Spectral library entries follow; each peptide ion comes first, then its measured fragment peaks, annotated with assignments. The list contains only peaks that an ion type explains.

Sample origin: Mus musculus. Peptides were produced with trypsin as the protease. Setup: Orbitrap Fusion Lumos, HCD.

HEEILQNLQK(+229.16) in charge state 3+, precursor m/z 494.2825
• [230.170,29] "intact tag"
• [239.114,5] "a2"
• [242.150,4] "LQ internal"
• [244.158,3] "y2-NH3^2+"
• [249.098,6] "b2-H2O"
• [259.093,3] "EE internal"
• [267.109,29] "b2"
• [372.177,3] "EEI internal"
• [376.276,100] "y1"
• [378.141,25] "b3-H2O"
• [396.151,39] "b3"
• [481.241,16] "a4"
• [486.324,9] "y2-H2O"
• [487.308,40] "y2-NH3"
• [491.225,4] "b4-H2O"
• [504.335,70] "y2"
• [509.236,75] "b4"
• [594.325,9] "a5"
• [600.392,3] "y3-NH3"
• [617.418,20] "y3"
• [622.319,35] "b5"
• [714.432,6] "y4-NH3"
• [731.461,10] "y4"
• [750.378,16] "b6"
• [847.395,3] "b7-NH3"
• [864.420,11] "b7"
Chance of being right: 99%

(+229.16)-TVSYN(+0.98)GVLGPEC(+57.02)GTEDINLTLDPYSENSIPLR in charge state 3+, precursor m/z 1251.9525
• [136.076,3] "immonium Y"
• [175.119,15] "y1"
• [227.103,5] "PE internal"
• [228.134,4] "IN internal"
• [230.170,6] "intact tag"
• [284.125,4] "GPE internal"
• [331.218,8] "b1"
• [368.229,8] "y3-NH3"
• [385.256,48] "y3"
• [387.134,3] "PEC(+57.02) internal"
• [430.287,11] "b2"
• [498.340,5] "y4"
• [517.319,14] "b3"
• [585.372,5] "y5"
• [652.387,5] "a4"
• [662.371,4] "b4-H2O"
• [680.382,13] "b4"
• [699.414,11] "y6"
• [795.409,51] "b5"
• [828.457,4] "y7"
• [852.430,30] "b6"
• [915.490,9] "y8"
• [923.503,16] "a7"
• [951.499,43] "b7"
• [1036.587,7] "a8"
• [1064.582,45] "b8"
• [1121.604,26] "b9"
• [1157.594,5] "y10-H2O"
• [1158.589,6] "y10-NH3"
• [1175.605,100] "y10"
• [1290.632,20] "y11"
• [1319.704,3] "a11"
• [1347.699,8] "b11"
• [1348.702,9] "b11 13C"
• [1403.715,8] "y12"
• [1404.719,10] "y12 13C"
• [1504.764,12] "y13"
• [1505.766,15] "y13 13C"
• [1731.890,5] "y15"
• [1732.890,6] "y15 13C"
Chance of being right: 99%

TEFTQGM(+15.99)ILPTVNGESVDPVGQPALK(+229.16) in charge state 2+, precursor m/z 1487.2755
• [120.081,6] "immonium F"
• [181.097,3] "PT-H2O internal"
• [186.087,5] "QG internal"
• [199.108,5] "PT internal"
• [203.103,4] "a2"
• [205.064,6] "GM(+15.99) internal"
• [230.113,5] "TQ internal"
• [230.170,13] "intact tag"
• [231.097,8] "b2"
• [249.123,7] "FT internal"
• [318.148,8] "GM(+15.99)I internal"
• [333.122,5] "QGM(+15.99) internal"
• [376.276,38] "y1"
• [377.180,4] "FTQ internal"
• [378.166,4] "b3"
• [382.208,8] "PVGQ internal"
• [434.170,5] "TQGM(+15.99) internal"
• [434.202,3] "FTQG internal"
• [446.207,4] "QGM(+15.99)I internal"
• [489.360,21] "y2"
• [560.395,4] "y3"
• [646.283,7] "b6-H2O"
• [657.450,100] "y4"
• [664.294,5] "b6"
• [768.482,4] "y5-NH3"
• [785.509,5] "y5"
• [793.316,5] "b7-H2O"
• [811.328,6] "b7"
• [825.503,7] "y6-NH3"
• [842.529,35] "y6"
• [941.596,5] "y7"
• [973.497,4] "b9-CH4SO"
• [1038.651,70] "y8"
• [1153.677,19] "y9"
• [1339.775,5] "y11"
• [1639.888,4] "y14"
Chance of being right: 99%

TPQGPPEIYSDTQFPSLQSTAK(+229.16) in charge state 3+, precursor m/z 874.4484
• [120.081,29] "immonium F"
• [136.076,29] "immonium Y"
• [157.097,11] "PS-CO internal"
• [167.081,16] "PS-H2O internal"
• [185.092,18] "PS internal"
• [199.108,5] "b2"
• [216.098,6] "QS internal"
• [226.118,7] "PQ internal"
• [227.102,6] "PE internal"
• [230.113,10] "TQ internal"
• [230.170,25] "intact tag"
• [280.165,14] "PSL-H2O internal"
• [298.176,8] "PSL internal"
• [324.155,14] "PPE internal"
• [376.276,51] "y1"
• [381.177,9] "GPPE internal"
• [384.188,7] "b4"
• [426.235,12] "PSLQ internal"
• [437.239,14] "PPEI internal"
• [447.313,52] "y2"
• [492.209,7] "DTQF internal"
• [530.814,9] "y8^2+"
• [548.361,44] "y3"
• [600.303,7] "PPEIY internal"
• [606.289,12] "PQGPPE internal"
• [617.382,6] "y4-H2O"
• [635.392,100] "y4"
• [689.325,6] "b7-H2O"
• [707.336,27] "b7"
• [745.440,11] "y5-H2O"
• [746.426,23] "y5-NH3"
• [763.451,60] "y5"
• [792.425,7] "a8"
• [802.411,9] "b8-H2O"
• [820.420,58] "b8"
• [876.534,15] "y6"
• [963.567,23] "y7"
• [965.472,9] "b9-H2O"
• [983.482,19] "b9"
• [1042.609,7] "y8-H2O"
• [1043.605,8] "y8-H2O 13C"
• [1060.620,80] "y8"
• [1070.509,5] "b10"
• [1185.542,17] "b11"
• [1207.688,9] "y9"
• [1268.578,6] "b12-H2O"
• [1414.648,5] "b13"
• [1415.651,5] "b13 13C"
Chance of being right: 99%

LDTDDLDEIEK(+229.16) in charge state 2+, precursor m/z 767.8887
• [189.087,9] "DT-CO internal"
• [199.071,6] "DT-H2O internal"
• [201.123,23] "a2"
• [217.082,26] "DT internal"
• [229.118,36] "b2"
• [230.170,33] "intact tag"
• [231.061,5] "DD internal"
• [245.077,8] "DE internal"
• [312.156,5] "b3-H2O"
• [314.098,14] "DTD-H2O internal"
• [330.166,7] "b3"
• [332.109,41] "DTD internal"
• [344.145,10] "DDL internal"
• [358.161,6] "LDE internal"
• [376.276,65] "y1"
• [417.198,3] "a4"
• [427.182,6] "b4-H2O"
• [445.193,10] "b4"
• [447.136,21] "DTDD internal"
• [459.173,5] "DDLD internal"
• [473.188,4] "DLDE internal"
• [487.308,10] "y2-H2O"
• [505.319,100] "y2"
• [532.225,4] "a5"
• [542.210,18] "b5-H2O"
• [560.220,17] "b5"
• [618.403,67] "y3"
• [655.293,3] "b6-H2O"
• [729.434,21] "y4-H2O"
• [747.445,61] "y4"
• [844.461,7] "y5-H2O"
• [845.447,3] "y5-NH3"
• [862.472,96] "y5"
• [975.556,28] "y6"
• [1090.582,19] "y7"
• [1205.609,11] "y8"
• [1306.656,4] "y9"
• [1421.683,2] "y10"
Chance of being right: 99%